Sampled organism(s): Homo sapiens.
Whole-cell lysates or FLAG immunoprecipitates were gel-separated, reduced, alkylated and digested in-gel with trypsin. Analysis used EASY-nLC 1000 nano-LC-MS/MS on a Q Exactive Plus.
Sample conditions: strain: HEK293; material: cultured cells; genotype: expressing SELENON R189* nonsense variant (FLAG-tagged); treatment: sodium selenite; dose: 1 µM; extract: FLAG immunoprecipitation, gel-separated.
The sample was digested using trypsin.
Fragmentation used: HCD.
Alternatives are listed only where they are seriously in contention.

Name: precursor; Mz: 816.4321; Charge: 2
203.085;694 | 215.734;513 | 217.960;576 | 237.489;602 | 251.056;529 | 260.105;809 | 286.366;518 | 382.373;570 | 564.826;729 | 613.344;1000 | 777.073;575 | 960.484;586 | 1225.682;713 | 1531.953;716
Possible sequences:
- MAGFPPLVAEDIMLK (prob. 0.90)
Mods: none
Calculated mass: 1630.8463 Da
Mass error: +2.1 ppm
Intensity explained: 35%
Backbone bonds with an ion: 3 of 14
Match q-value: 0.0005
From protein: Nitric oxide-associated protein 1 (NOA1, Q8NC60)
Location: 597-611
Organism: Homo sapiens
Observed mass: 1630.850 Da
Order taken from the database: M1-A2, P5-K15
Peak assignments: 1225.68 [y11] | 613.34 [y11 2+] | 203.09 [b2 +MA] | 260.11 [b3 +G]